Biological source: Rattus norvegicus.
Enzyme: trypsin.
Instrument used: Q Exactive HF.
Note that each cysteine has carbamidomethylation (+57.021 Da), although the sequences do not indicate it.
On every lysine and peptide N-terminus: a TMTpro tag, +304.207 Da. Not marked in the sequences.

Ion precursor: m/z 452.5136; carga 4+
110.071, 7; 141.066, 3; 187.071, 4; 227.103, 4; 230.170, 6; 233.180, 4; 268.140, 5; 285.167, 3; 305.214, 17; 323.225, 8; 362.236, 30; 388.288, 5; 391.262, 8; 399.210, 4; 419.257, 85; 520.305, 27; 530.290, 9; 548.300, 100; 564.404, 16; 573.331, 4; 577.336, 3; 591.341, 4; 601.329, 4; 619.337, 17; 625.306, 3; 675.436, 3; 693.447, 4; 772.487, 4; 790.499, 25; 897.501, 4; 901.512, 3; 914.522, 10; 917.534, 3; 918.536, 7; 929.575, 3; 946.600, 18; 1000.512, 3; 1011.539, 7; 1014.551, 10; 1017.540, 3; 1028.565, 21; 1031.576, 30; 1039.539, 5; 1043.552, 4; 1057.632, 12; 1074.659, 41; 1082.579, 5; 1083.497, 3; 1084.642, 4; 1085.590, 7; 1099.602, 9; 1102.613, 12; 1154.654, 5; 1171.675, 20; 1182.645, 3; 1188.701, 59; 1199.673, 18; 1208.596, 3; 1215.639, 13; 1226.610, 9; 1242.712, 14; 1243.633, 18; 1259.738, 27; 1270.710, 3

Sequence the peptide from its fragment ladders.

In neutral form, the 4+ precursor at m/z 452.5136 has a mass of 1806.025 Da.

y-ion ladder, read starting at the C-terminus, from H2O plus a proton (19.018):
y2 564.404: +545.386 = possibly K(+304.21) + L/I
y3 693.447: +129.043 = E
y4 790.499: +97.052 = P
y5 946.600: +156.101 = R
y6 1074.659: +128.059 = Q
y7 1188.701: +114.042 = N
y8 1259.738: +71.037 = A
The last y ion falls 547.29 short of MH+, which corresponds to possibly D + Q, or E + N, or G + W, after taking off the terminal +304.21

Reading the b ions from the N-terminus, with a proton (1.007) as the start:
b1 362.236: +361.229 = G with the terminal +304.21
b2 419.257: +57.021 = G
b3 548.300: +129.043 = E
b4 619.337: +71.037 = A
b? 1017.540: +398.203 = a gap that this step does not resolve
b? 1243.633: +226.093 = possibly E + P
End of the b ladder to MH+ - H2O: 545.39 = possibly K(+304.21) + L/I

Together the steps give GGEANQRPE<545.386>, with each open stretch written as its mass.

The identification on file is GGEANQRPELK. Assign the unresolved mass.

LK[TMTpro] weighs 545.386, for the gap of 545.386.
Peptide mass: 1806.024 Da (calculated).

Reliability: 99%
Ions assigned:
| m/z | ion |
|---|---|
| 548.30 | b3 |
| 419.26 | b2 |
| 1188.70 | y7 |
| 1074.66 | y6 |
| 362.24 | b1 |
| 1259.74 | y8 |
| 520.31 | a3 |
| 790.50 | y4 |
| 1171.68 | y7-NH3 |
| 946.60 | y5 |
| 1243.63 | b9 |
| 619.34 | b4 |
| 305.21 | intact tag |
| 564.40 | y2 |
| 1242.71 | y8-NH3 |
| 1215.64 | a9 |
| 1057.63 | y6-NH3 |
| 530.29 | b3-H2O |
| 1226.61 | b9-NH3 |
| 391.26 | a2 |
| 399.21 | int(NQR) |
| 187.07 | int(GE) |
| 227.10 | int(PE) |
| 601.33 | b4-H2O |
| 772.49 | y4-H2O |
| 591.34 | a4 |
| 693.45 | y3 |
| 1017.54 | b7 |
| 1000.51 | b7-NH3 |
| 675.44 | y3-H2O |
| 929.58 | y5-NH3 |
| 285.17 | int(QR) |